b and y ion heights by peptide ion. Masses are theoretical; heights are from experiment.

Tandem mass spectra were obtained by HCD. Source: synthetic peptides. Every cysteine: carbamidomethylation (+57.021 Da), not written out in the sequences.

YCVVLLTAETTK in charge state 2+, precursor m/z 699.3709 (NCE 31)
147.113 [1.00] "y1+"
248.160 [0.78] "y2+"
324.101 [0.99] "b2+"
349.208 [0.22] "y3+"
423.170 [0.52] "b3+"
478.251 [0.18] "y4+"
522.238 [0.12] "b4+"
549.288 [0.31] "y5+"
635.322 [0.16] "b5+"
650.336 [0.35] "y6+"
763.420 [0.83] "y7+"
876.504 [0.53] "y8+"
975.572 [0.60] "y9+"
1074.641 [0.48] "y10+"
1234.671 [0.09] "y11+"

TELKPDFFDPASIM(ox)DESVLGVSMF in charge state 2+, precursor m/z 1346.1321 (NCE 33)
166.086 [0.15] "y1+"
231.098 [0.76] "b2+"
297.127 [0.33] "y2+"
344.182 [0.43] "b3+"
384.159 [0.17] "y3+"
653.333 [0.14] "y6+"
970.435 [0.14] "b17++"
978.493 [0.20] "b8+"
1093.520 [1.00] "b9+"
1261.610 [0.29] "b11+"
1348.642 [0.18] "b12+"
1461.726 [0.22] "b13+"

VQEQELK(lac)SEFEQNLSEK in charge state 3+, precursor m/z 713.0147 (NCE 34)
147.113 [0.39] "y1+"
228.134 [0.64] "b2+"
276.155 [0.18] "y2+"
357.177 [0.35] "b3+"
363.187 [0.77] "y3+"
476.271 [0.23] "y4+"
485.235 [0.17] "b4+"
590.314 [0.51] "y5+"
614.278 [0.37] "b5+"
710.336 [0.19] "b11++"
718.373 [0.63] "y6+"
727.362 [0.39] "b6+"
847.416 [0.60] "y7+"
927.478 [0.17] "b7+"
994.484 [1.00] "y8+"
1123.527 [0.21] "y9+"
1210.559 [0.82] "y10+"

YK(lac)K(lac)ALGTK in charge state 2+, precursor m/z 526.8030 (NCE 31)
147.113 [0.32] "y1+"
248.160 [0.10] "y2+"
305.182 [0.31] "y3+"
318.174 [0.02] "b4++"
364.187 [0.30] "b2+"
403.226 [0.01] "b6++"
418.266 [0.21] "y4+"
445.271 [0.22] "y7++"
453.750 [0.01] "b7++"
489.303 [0.36] "y5+"
564.303 [0.16] "b3+"
635.340 [0.10] "b4+"
689.419 [1.00] "y6+"
748.424 [0.04] "b5+"
805.445 [0.02] "b6+"
889.535 [0.42] "y7+"
906.493 [0.01] "b7+"

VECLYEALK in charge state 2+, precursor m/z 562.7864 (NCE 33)
147.113 [0.22] "y1+"
229.118 [0.45] "b2+"
260.197 [0.13] "y2+"
331.234 [0.29] "y3+"
389.149 [0.17] "b3+"
448.731 [0.05] "y7++"
460.277 [0.27] "y4+"
513.252 [0.01] "y8++"
623.340 [0.67] "y5+"
736.424 [0.46] "y6+"
896.455 [1.00] "y7+"
1025.497 [0.38] "y8+"

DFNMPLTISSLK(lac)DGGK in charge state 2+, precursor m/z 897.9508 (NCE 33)
147.113 [0.35] "y1+"
204.134 [0.06] "y2+"
261.156 [0.13] "y3+"
263.103 [0.60] "b2+"
376.183 [0.19] "y4+"
377.146 [0.81] "b3+"
508.186 [0.09] "b4+"
576.299 [0.30] "y5+"
689.383 [0.07] "y6+"
776.415 [0.20] "y7+"
863.447 [0.54] "y8+"
976.531 [0.35] "y9+"
1077.579 [0.42] "y10+"
1190.663 [0.18] "y11+"
1287.715 [1.00] "y12+"
1418.756 [0.06] "y13+"

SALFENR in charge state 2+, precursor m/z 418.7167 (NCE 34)
159.076 [0.39] "b2+"
175.119 [0.93] "y1+"
272.160 [0.07] "b3+"
283.140 [0.04] "y4++"
289.162 [0.43] "y2+"
418.204 [0.83] "y3+"
565.273 [1.00] "y4+"
678.357 [0.61] "y5+"
749.394 [0.05] "y6+"

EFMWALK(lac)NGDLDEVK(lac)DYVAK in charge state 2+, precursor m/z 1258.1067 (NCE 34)
147.113 [0.20] "y1+"
218.150 [0.43] "y2+"
277.118 [1.00] "b2+"
317.218 [0.27] "y3+"
408.159 [0.36] "b3+"
480.282 [0.43] "y4+"
594.238 [0.23] "b4+"
595.309 [0.40] "y5+"
665.275 [0.37] "b5+"
795.425 [0.59] "y6+"
894.493 [0.19] "y7+"
1023.536 [0.14] "y8+"
1138.563 [0.22] "y9+"
1251.647 [0.23] "y10+"
1423.695 [0.26] "y12+"
1537.738 [0.38] "y13+"
1850.938 [0.14] "y15+"

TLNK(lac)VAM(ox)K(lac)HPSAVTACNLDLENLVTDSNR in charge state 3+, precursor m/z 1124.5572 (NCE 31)
175.119 [0.24] "y1+"
215.139 [0.28] "b2+"
289.162 [0.06] "y2+"
329.182 [0.14] "b3+"
346.172 [0.01] "y6++"
376.194 [0.38] "y3+"
491.221 [0.34] "y4+"
529.298 [0.42] "b4+"
580.799 [0.02] "y10++"
592.269 [1.00] "y5+"
628.366 [0.19] "b5+"
691.337 [0.78] "y6+"
699.404 [0.07] "b6+"
719.872 [0.13] "b12++"
751.876 [0.03] "y13++"
769.406 [0.04] "b13++"
804.421 [0.35] "y7+"
819.930 [0.07] "b14++"
846.439 [0.06] "b7+"
855.448 [0.16] "b15++"
918.464 [0.67] "y8+"
935.464 [0.01] "b16++"
967.468 [0.07] "y17++"
1002.986 [0.05] "y18++"
1046.502 [0.01] "y19++"
1046.555 [0.12] "b8+"
1047.506 [0.53] "y9+"
1049.027 [0.02] "b18++"
1095.029 [0.04] "y20++"
1160.591 [0.28] "y10+"
1163.083 [0.01] "b20++"
1183.614 [0.09] "b9+"
1227.604 [0.02] "b21++"
1263.616 [0.05] "y22++"
1275.618 [0.53] "y11+"
1280.667 [0.01] "b10+"
1284.625 [0.01] "b22++"
1337.134 [0.01] "y23++"
1367.699 [0.08] "b11+"
1388.702 [0.08] "y12+"
1422.187 [0.03] "y25++"
1438.736 [0.07] "b12+"
1502.745 [0.04] "y13+"
1537.804 [0.14] "b13+"
1579.266 [0.01] "y27++"
1599.276 [0.11] "b28++"
1638.852 [0.01] "b14+"
1709.889 [0.04] "b15+"

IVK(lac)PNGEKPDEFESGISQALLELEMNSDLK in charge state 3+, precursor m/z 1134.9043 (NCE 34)
147.113 [0.17] "y1+"
213.160 [0.23] "b2+"
260.197 [0.29] "y2+"
375.224 [0.12] "y3+"
413.276 [1.00] "b3+"
462.256 [0.24] "y4+"
576.299 [0.40] "y5+"
707.339 [0.52] "y6+"
836.382 [0.60] "y7+"
949.466 [0.64] "y8+"
950.470 [0.31] "b17++"
1078.509 [0.84] "y9+"
1191.593 [0.81] "y10+"
1304.677 [0.51] "y11+"
1375.714 [0.37] "y12+"
1390.171 [0.07] "y25++"
1503.772 [0.09] "y13+"
1590.804 [0.25] "y14+"